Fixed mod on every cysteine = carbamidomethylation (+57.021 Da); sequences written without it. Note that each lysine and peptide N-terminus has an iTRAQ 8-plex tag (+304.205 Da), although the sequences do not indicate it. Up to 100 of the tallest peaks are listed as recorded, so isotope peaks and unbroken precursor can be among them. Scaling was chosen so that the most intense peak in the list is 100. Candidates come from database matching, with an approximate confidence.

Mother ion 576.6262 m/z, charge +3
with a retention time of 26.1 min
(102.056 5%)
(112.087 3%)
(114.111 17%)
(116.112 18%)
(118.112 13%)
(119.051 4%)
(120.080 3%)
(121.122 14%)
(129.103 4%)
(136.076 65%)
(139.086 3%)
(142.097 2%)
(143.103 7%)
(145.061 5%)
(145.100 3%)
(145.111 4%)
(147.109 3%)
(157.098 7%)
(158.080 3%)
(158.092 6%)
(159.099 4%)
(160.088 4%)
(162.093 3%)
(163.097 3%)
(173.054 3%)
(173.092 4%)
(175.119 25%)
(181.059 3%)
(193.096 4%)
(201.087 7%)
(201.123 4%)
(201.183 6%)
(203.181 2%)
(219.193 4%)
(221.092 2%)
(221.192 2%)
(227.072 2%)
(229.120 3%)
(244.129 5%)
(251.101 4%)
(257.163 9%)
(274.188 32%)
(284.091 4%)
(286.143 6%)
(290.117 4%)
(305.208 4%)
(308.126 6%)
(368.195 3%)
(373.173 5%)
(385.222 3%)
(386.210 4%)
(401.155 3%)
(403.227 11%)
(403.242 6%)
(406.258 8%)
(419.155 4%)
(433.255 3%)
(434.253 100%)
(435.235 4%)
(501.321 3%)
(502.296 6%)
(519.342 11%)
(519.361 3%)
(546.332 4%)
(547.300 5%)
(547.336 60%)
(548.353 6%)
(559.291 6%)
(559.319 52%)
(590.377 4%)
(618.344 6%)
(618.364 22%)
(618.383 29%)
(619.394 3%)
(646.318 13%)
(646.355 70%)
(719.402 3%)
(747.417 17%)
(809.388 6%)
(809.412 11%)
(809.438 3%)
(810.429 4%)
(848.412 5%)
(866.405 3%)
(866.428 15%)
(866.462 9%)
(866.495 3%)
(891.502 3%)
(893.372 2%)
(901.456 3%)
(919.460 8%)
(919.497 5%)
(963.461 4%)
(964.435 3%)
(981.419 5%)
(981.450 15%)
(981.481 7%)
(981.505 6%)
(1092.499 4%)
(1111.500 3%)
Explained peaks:
- y1+, 175.119
- y2+, 274.188
- y3+, 403.227
- y4+, 502.296
- y5+, 559.319
- y6+, 646.355
- y7+, 809.412
- y8+, 866.428
- y9+, 981.450
- b1+, 434.253
- b2+, 547.336
- b3+, 618.383
- b4+, 747.417
- b6+, 919.460
- y1-NH3+, 158.092
- y2-NH3+, 257.163
- y3-H2O+, 385.222
- y3-NH3+, 386.210
- y8-H2O+, 848.412
- y9-H2O+, 963.461
- y9-NH3+, 964.435
- y10-H2O+, 1092.499
- b6-H2O+, 901.456
- a1+, 406.258
- a2+, 519.342
- a3+, 590.377
- internal-GV-CO, 129.103
- internal-SG, 145.061
- internal-GV, 157.098
- internal-DG, 173.054
- internal-AE-CO, 173.092
- internal-GY-CO, 193.096
- internal-AE, 201.087
- internal-GY, 221.092
- internal-SGV, 244.129
- internal-YS, 251.101
- internal-SGVE, 373.173
- E immonium, 102.056
- R-NH3 immonium, 112.087
- Y immonium, 136.076
- tag reporter, 114.111
- tag reporter, 116.112
- tag reporter, 118.112
- tag reporter, 121.122
Interpretation: ELAEDGYSGVEVR
Match confidence: 99%
Modifications: only the fixed ones; Elemental formula: C67[13C]7H118N19[15N]O27; Calculated monoisotopic mass: 1726.8680 Da; Share of listed intensity explained: 73%; Measured neutral mass: 1726.857 Da; Order not fixed by the main ion series: none

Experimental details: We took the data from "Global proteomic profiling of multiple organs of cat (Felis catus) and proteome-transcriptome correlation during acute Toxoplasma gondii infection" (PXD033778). The sample is from Felis catus. The sample: time: 7 days post-infection. Digestion enzyme: trypsin. The instrument used was TripleTOF 5600.